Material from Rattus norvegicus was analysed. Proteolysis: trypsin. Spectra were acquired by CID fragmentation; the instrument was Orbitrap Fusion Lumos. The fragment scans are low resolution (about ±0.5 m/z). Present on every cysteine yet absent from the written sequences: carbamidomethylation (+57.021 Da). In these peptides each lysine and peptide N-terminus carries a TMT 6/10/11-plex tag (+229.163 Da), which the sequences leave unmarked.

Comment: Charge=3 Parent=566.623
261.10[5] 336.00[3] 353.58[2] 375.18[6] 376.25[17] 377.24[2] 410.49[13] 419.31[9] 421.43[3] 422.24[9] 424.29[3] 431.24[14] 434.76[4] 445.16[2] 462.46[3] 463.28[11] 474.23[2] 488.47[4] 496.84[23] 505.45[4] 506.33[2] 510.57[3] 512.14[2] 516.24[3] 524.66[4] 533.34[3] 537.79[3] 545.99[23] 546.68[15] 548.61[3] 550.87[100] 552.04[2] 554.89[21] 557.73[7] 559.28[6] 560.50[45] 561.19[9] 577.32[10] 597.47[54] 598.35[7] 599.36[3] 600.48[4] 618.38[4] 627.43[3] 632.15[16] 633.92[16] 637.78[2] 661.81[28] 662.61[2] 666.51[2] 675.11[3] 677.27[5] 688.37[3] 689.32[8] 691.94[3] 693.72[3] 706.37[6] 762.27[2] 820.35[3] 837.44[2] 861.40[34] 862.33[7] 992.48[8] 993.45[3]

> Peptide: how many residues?
Residue count: 11.

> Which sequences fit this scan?
GCLDSVMENSK
Conf.: near certain

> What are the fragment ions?
y1 376.25; y2 463.28; y3 577.32; y5 837.44; y5^2 419.31; b5 762.27; b6 861.40; b6^2 431.24; b7 992.48; b7^2 496.84; b10^2 661.81; y3-H2O 559.28; y4-H2O 688.37; y4-NH3 689.32; b6-H2O^2 422.24; y1 M+1 377.24; b6 M+1 862.33; b7 M+1 993.45

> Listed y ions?
y1, y2, y3 and y5.

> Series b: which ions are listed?
b5, b6, b7 and b10.

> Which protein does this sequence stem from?
Talin 1 (Tln1, G3V852), residues 1440 to 1450; it is shared, with other genes numbering 1.